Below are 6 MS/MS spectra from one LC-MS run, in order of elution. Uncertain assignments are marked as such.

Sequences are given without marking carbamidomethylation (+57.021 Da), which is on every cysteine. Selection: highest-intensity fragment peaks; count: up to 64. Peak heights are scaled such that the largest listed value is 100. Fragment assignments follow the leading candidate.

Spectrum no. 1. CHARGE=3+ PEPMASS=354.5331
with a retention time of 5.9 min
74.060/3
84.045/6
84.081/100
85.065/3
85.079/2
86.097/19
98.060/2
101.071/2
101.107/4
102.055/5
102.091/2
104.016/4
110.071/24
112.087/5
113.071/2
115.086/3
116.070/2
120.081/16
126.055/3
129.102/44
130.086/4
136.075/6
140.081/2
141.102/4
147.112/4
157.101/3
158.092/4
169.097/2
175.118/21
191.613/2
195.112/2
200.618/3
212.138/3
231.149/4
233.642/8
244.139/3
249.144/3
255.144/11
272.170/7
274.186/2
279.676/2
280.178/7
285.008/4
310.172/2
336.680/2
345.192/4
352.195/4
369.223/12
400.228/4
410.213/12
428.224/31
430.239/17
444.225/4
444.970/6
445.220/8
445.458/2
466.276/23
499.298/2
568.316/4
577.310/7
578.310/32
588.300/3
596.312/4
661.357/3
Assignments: 175.12 -> y1 | 272.17 -> y2 | 369.22 -> y3 | 466.28 -> y4 | 233.64 -> y4++ | 244.14 -> b2 | 428.22 -> b4 | 596.31 -> b6 | 158.09 -> y1-NH3 | 255.14 -> y2-NH3 | 352.20 -> y3-NH3 | 410.21 -> b4-H2O | 400.23 -> a4 | 568.32 -> a6 | 112.09 -> imm. R-NH3
Proposed sequence: RSPSPAPPPR - near certain

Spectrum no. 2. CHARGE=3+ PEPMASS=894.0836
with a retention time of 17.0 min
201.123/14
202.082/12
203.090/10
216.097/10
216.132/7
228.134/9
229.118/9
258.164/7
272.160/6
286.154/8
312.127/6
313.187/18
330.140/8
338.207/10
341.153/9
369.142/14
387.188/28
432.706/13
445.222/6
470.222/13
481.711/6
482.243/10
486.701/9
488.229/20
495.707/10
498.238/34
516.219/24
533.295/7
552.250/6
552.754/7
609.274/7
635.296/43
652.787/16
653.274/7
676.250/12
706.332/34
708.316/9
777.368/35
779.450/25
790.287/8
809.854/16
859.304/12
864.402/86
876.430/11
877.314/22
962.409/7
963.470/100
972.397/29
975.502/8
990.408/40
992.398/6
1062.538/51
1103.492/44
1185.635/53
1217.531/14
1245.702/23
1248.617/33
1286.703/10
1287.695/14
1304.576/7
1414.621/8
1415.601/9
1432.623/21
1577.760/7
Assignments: no assignments
Proposed sequence: no peptide assigned

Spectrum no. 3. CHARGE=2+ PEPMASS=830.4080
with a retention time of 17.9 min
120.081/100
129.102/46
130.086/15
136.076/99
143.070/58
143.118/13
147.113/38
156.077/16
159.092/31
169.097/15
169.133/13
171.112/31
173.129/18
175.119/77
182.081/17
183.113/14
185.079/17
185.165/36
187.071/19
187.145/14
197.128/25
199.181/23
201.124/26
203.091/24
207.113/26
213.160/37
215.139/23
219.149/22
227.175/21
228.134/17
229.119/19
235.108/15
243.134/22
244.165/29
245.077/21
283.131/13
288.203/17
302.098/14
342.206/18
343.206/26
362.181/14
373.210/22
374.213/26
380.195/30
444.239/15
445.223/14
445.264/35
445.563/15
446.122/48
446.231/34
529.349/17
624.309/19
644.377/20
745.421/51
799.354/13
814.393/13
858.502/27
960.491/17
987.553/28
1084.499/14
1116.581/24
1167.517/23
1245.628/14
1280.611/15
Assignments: 175.12 -> y1 | 288.20 -> y2 | 529.35 -> y4 | 745.42 -> y6 | 858.50 -> y7 | 987.55 -> y8 | 1116.58 -> y9 | 1245.63 -> y10 | 171.11 -> b2 | 143.12 -> a2
Proposed sequence: LGEDEEELSELQLR - near certain

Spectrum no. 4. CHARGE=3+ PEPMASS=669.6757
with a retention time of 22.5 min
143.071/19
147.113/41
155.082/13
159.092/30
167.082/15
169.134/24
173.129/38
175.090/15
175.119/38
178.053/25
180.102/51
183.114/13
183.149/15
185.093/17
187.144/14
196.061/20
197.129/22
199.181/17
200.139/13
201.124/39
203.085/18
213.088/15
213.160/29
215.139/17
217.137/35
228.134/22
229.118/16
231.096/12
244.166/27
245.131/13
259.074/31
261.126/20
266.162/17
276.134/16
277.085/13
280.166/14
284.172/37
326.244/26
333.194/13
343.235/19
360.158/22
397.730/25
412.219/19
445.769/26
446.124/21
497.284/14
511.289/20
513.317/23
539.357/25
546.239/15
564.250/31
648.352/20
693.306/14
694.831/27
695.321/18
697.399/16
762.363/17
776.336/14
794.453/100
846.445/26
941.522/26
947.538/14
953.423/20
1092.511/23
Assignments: 147.11 -> y1 | 284.17 -> y2 | 497.28 -> y4 | 697.40 -> y6 | 794.45 -> y7 | 397.73 -> y7++ | 941.52 -> y8 | 245.13 -> b2 | 564.25 -> b5 | 953.42 -> b8 | 266.16 -> y2-H2O | 546.24 -> b5-H2O | 693.31 -> b6-H2O | 217.14 -> a2 | 412.22 -> int PSIN | 511.29 -> int PSINV | 648.35 -> int PSINVH
Proposed sequence: LMATM[+15.9949]FQNLFPSINVHK - very likely; or LM[+15.9949]ATMFQNLFPSINVHK - long shot

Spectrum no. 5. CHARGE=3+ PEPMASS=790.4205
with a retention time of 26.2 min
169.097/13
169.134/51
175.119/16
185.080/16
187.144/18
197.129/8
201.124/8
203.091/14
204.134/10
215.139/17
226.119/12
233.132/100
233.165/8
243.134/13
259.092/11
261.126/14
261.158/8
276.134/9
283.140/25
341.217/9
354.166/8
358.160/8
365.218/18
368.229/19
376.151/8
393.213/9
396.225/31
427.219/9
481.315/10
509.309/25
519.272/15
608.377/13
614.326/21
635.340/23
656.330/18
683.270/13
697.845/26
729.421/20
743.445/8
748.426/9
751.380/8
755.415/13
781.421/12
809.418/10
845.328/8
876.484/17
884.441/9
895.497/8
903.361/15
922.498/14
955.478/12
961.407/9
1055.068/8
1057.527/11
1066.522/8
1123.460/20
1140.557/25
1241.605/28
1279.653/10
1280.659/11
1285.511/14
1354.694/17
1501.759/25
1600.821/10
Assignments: 175.12 -> y1 | 519.27 -> y4 | 656.33 -> y5 | 884.44 -> y7 | 955.48 -> y8 | 1140.56 -> y10 | 1241.61 -> y11 | 1354.69 -> y12 | 1501.76 -> y13 | 751.38 -> y13++ | 1600.82 -> y14 | 1055.07 -> y20++ | 261.13 -> b2 | 197.13 -> b2-CH4SO | 365.22 -> b4-CH4SO | 233.13 -> a2 | 226.12 -> int PAG | 283.14 -> int PAGG | 341.22 -> int GGIL | 396.23 -> int PAGGI | 509.31 -> int PAGGIL
Proposed sequence: M[+15.9949]LPAGGILVFLTGQAEVHALCR - near certain

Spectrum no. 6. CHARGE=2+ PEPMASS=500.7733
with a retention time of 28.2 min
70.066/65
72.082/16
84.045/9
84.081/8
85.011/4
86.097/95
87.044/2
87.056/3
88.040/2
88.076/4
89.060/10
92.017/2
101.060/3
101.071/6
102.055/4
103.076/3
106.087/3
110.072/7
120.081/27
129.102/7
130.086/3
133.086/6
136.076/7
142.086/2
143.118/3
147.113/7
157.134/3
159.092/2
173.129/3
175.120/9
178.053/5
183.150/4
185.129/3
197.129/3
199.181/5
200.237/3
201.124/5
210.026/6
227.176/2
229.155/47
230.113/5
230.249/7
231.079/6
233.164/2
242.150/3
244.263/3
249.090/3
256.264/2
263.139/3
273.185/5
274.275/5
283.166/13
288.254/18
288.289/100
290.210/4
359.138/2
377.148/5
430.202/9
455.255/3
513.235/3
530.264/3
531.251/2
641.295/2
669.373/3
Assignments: no assignments
Proposed sequence: no reliable match

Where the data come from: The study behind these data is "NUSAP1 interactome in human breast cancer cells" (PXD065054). The sample was sourced from Homo sapiens. Flag-tagged NUSAP1 was immunoprecipitated from MG132-treated triple-negative breast cancer cells to identify its binding partners. The interactome was used to find transcriptional corepressors that link NUSAP1 to HIF repression. Conditions of this sample: strain: MDA-MB-231; material: cell lysate; genotype: stable Flag-NUSAP1 expression; health: triple-negative breast cancer; treatment: MG132; dose: 10 µM; time: 6 h; extract: anti-Flag immunoprecipitation. Enzyme: trypsin. The instrument was Q Exactive HF, and the fragmentation method was HCD.